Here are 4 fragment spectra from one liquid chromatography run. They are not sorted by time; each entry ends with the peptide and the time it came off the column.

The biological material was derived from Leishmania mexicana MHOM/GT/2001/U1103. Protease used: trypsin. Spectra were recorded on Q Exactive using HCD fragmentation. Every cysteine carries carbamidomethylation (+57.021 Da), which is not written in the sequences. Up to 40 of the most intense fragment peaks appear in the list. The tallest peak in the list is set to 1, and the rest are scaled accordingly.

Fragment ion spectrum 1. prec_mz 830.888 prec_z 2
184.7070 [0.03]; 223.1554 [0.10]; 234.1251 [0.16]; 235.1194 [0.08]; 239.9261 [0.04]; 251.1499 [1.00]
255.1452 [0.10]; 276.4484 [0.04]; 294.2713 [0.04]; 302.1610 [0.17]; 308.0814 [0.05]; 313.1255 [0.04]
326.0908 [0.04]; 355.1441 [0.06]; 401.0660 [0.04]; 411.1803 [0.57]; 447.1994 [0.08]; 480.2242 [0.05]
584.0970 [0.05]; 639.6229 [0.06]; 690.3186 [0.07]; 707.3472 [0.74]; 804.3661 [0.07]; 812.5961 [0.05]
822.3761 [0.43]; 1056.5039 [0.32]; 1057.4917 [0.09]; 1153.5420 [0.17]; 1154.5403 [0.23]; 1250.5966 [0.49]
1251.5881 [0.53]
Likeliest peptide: LHCPPPHN(deam)NFSSPR
Conf.: high, 98%
Other candidates: none close
Peaks accounted for: y6 at 707.35, y7 +N(deam) at 822.38, y8^2+ +H at 480.22, y9 +P at 1056.50, y10 +P at 1153.54, y11 +P at 1250.60, b2 +LH at 251.15, b3 +C at 411.18, y2-NH3 at 255.15, y6-NH3 at 690.32, y7-H2O at 804.37, a2 at 223.16, internal PH at 235.12, internal CPP at 355.14, internal PPHN(deam) at 447.20, y10 iso1 at 1154.54
tR = 21.2 min

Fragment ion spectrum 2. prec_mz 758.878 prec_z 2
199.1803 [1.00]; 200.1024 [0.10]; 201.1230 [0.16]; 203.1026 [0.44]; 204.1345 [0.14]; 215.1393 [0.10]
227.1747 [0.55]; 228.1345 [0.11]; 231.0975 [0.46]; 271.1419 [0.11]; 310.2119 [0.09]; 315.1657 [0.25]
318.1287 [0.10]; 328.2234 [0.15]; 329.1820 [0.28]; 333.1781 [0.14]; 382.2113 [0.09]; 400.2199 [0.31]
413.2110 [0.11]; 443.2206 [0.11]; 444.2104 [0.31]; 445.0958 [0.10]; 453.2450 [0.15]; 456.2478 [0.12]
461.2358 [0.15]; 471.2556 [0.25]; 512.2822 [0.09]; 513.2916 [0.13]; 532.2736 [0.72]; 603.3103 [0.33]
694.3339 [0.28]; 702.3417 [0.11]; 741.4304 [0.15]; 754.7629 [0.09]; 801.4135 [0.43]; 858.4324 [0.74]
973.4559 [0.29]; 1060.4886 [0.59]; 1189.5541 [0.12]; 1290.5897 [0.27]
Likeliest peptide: LLTESN(deam)GPTAAQEGK
Conf.: high, 99%
Other candidates: none close
Peaks accounted for: y2 +GK at 204.13, y3 +E at 333.18, y4 +Q at 461.24, y5 +A at 532.27, y6 +A at 603.31, y8 +PT at 801.41, y9 +G at 858.43, y10 +N(deam) at 973.46, y11 +S at 1060.49, y12 +E at 1189.55, y13 +T at 1290.59, y14^2+ +L at 702.34, b2 +LL at 227.17, b3 +T at 328.22, y3-H2O at 315.17, y4-H2O at 443.22, y4-NH3 at 444.21, b3-H2O at 310.21, a2 at 199.18, internal AQ at 200.10, internal TE-CO at 203.10, internal LT at 215.14, internal TE at 231.10, internal AAQ at 271.14, internal TES at 318.13
tR = 26.0 min

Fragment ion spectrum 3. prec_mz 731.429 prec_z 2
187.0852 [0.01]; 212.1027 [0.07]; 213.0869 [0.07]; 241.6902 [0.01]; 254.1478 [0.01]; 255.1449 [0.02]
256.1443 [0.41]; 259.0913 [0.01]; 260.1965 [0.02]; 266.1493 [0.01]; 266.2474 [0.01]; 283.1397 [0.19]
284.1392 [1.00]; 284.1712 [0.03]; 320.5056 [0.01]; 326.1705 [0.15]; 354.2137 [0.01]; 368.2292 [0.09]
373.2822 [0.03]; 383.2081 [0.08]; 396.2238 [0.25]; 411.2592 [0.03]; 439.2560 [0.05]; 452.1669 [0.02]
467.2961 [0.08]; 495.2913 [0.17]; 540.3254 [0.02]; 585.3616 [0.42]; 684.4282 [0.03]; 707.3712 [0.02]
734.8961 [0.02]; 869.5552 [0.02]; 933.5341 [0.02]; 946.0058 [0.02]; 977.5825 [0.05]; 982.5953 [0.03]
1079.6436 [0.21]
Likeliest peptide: PWVPGGALVPDLLK
Conf.: high, 99%
Other candidates: none close
Peaks accounted for: y2 +LK at 260.20, y3 +L at 373.28, y5 +PD at 585.36, y6 +V at 684.43, y10 at 982.60, y11 +P at 1079.64, y11^2+ at 540.33, b2 +PW at 284.14, b3 +V at 383.21, a2 at 256.14, internal PGG at 212.10, internal PD at 213.09, internal VPG at 254.15, internal PGGA at 283.14, internal PDL at 326.17, internal PGGAL at 396.22, internal PDLL at 439.26, internal PGGALV at 495.29
tR = 72.4 min

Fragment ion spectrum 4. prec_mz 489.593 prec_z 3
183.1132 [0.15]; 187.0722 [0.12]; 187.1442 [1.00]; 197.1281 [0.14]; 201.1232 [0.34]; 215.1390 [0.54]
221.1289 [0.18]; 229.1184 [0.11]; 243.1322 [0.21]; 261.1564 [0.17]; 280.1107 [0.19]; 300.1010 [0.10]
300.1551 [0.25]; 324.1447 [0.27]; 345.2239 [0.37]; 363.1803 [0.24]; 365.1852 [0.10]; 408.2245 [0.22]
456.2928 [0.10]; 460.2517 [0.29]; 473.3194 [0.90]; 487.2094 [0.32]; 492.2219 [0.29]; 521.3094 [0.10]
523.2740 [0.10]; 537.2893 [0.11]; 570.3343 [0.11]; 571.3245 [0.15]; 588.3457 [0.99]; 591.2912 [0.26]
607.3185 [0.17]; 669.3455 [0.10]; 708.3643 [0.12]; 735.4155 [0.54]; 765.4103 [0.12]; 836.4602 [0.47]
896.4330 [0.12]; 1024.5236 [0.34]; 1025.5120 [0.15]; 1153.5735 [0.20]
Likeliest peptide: VTLEGMTFN(deam)GLRK
Conf.: high, 99%
Other candidates: none close
Peaks accounted for: y4 at 473.32, y5 +N(deam) at 588.35, y6 +F at 735.42, y7 +T at 836.46, y9 +GM at 1024.52, y10 +E at 1153.57, b2 +VT at 201.12, y4-NH3 at 456.29, y5-NH3 at 571.32, b2-H2O at 183.11, internal LEG at 300.16
tR = 50.2 min